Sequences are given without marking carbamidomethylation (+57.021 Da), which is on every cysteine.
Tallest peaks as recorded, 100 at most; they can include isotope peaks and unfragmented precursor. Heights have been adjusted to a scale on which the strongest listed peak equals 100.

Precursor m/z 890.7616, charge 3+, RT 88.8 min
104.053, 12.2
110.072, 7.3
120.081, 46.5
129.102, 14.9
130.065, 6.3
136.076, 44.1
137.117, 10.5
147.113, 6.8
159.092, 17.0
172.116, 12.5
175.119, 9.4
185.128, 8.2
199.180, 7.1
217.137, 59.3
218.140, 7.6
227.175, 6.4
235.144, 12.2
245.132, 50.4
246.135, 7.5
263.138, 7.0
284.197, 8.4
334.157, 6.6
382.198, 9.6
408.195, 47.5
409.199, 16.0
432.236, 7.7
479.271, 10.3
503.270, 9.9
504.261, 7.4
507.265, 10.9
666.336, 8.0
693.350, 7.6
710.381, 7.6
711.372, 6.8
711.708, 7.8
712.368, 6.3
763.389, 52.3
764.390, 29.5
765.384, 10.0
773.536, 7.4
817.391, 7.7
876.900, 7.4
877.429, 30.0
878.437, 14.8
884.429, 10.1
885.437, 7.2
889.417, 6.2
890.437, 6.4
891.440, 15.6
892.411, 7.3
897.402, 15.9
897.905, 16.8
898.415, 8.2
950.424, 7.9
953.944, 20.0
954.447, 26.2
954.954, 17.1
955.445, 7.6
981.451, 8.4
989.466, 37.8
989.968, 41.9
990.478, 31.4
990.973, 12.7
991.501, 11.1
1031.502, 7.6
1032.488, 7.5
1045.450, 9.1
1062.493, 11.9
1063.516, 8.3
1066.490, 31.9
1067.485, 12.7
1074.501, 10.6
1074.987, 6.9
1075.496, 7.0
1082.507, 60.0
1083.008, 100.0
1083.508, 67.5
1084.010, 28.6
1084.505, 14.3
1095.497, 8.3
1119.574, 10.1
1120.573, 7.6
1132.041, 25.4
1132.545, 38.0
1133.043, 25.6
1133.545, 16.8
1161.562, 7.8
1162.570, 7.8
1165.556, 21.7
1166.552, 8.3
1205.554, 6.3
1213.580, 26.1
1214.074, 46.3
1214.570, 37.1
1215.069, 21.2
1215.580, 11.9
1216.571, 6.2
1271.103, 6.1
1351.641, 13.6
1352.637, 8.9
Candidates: {"MLYVWALCRDQDELNPYAAWR": 0.99}
PTMs: only the fixed ones; Chemical formula: C121H176N32O33S2; Monoisotopic mass: 2669.2519 Da; Mass error: +4.1 ppm; Intensity explained: 69%; Source protein: Mitochondrial import inner membrane translocase subunit TIM44 (TIMM44, O43615); Protein's organism: Homo sapiens
Interpreted peaks: 175.12 is y1; 432.24 is y3; 503.27 is y4; 666.34 is y5; 763.39 is y6; 382.20 is y6(2+); 877.43 is y7; 817.39 is y13(2+); 897.40 is y14(2+); 953.94 is y15(2+); 989.47 is y16(2+); 1082.51 is y17(2+); 1132.04 is y18(2+); 1213.58 is y19(2+); 245.13 is b2; 408.20 is b3; 507.27 is b4; 693.35 is b5; 954.45 is b15(2+); 217.14 is a2; 479.27 is a4; 185.13 is internal-AL; 235.14 is internal-YV-CO; 263.14 is internal-YV; 104.05 is immonium M; 136.08 is immonium Y; 159.09 is immonium W; 218.14 is a2 13C; 246.14 is b2 13C; 409.20 is b3 13C; 764.39 is y6 13C; 878.44 is y7 13C; 897.91 is y14(2+) 13C; 954.95 is b15(2+) 13C; 989.97 is y16(2+) 13C; 990.48 is y16(2+) 13C2; 990.97 is y16(2+) 13C3; 1083.01 is y17(2+) 13C; 1083.51 is y17(2+) 13C2; 1084.01 is y17(2+) 13C3; 1132.55 is y18(2+) 13C; 1133.04 is y18(2+) 13C2; 1133.55 is y18(2+) 13C3; 1214.07 is y19(2+) 13C; 1214.57 is y19(2+) 13C2; 1215.07 is y19(2+) 13C3

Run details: Sample from Homo sapiens. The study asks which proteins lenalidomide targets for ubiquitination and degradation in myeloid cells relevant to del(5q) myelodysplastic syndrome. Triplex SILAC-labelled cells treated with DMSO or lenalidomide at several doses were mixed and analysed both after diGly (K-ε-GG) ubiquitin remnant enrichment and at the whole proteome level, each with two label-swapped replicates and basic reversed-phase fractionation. Conditions of this sample: extract: whole proteome; method: triplex SILAC (light/medium/heavy), basic reversed-phase fractionation, Q Exactive; silac mix: light DMSO, medium lenalidomide 1 uM, heavy lenalidomide 10 uM; fraction: 08. Protease for the digest: trypsin. MS/MS fragmentation: HCD.